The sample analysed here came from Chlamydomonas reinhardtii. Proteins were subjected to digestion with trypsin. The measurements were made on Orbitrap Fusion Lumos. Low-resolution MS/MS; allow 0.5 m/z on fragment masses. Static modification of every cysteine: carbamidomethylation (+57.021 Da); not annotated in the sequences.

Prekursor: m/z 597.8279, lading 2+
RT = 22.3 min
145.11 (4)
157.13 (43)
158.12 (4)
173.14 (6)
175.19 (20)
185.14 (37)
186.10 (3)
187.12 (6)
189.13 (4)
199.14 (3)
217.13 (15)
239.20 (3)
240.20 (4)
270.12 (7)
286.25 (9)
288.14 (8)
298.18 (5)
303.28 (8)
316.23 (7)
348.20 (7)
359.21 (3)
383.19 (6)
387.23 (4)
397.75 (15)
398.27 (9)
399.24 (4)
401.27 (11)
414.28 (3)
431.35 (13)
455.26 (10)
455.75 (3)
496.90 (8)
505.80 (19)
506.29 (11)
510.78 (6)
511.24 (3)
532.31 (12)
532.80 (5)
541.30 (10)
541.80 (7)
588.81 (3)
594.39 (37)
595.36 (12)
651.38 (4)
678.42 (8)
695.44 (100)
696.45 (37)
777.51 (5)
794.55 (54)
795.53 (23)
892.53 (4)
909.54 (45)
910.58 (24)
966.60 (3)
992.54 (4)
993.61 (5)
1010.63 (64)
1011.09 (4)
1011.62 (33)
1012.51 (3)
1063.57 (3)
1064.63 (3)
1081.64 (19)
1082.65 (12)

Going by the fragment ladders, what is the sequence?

Precursor record: m/z 597.8279 | charge 2+ | neutral mass 1193.641 Da.

y series, reading in from the C-terminus, initial value water plus a proton (19.018):
y1 175.19: +156.17 = R
y2 303.28: +128.09 = K/Q
y3 431.35: +128.07 = K/Q
y4 594.39: +163.04 = Y
y5 695.44: +101.05 = T
y6 794.55: +99.11 = V
y7 909.54: +114.99 = D
y8 1010.63: +101.09 = T
y9 1081.64: +71.01 = A
Beyond the last y ion, up to the whole peptide (MH+): 113.01 = L/I

For the b series, read from the N-terminus and start from a proton (1.007):
b2 185.14: +184.13 = perhaps A + L/I, or P + S (order unknown)
b3 286.25: +101.11 = T
b4 401.27: +115.02 = D

matched_peptide = LATDVTYQKR; calculated_mass = 1193.640 Da. Caveat: nothing in these steps tells L from I or K from Q.

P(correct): 0.99
Peak labels:
y1 175.19
y2 303.28
y3 431.35
y4 594.39
y5 695.44
y6 794.55
y6^2+ 397.75
y7 909.54
y7^2+ 455.26
y8 1010.63
y8^2+ 505.80
y9 1081.64
y9^2+ 541.30
b2 185.14
b3 286.25
b4 401.27
y3-NH3 414.28
y5-NH3 678.42
y6-NH3 777.51
y8-H2O 992.54
y8-NH3 993.61
y9-H2O 1063.57
y9-NH3 1064.63
y9-H2O^2+ 532.31
b4-H2O 383.19
a2 or y1-H2O 157.13
y4 isotope 595.36
y5 isotope 696.45
y6 isotope 795.53
y7 isotope 910.58
y9 isotope 1082.65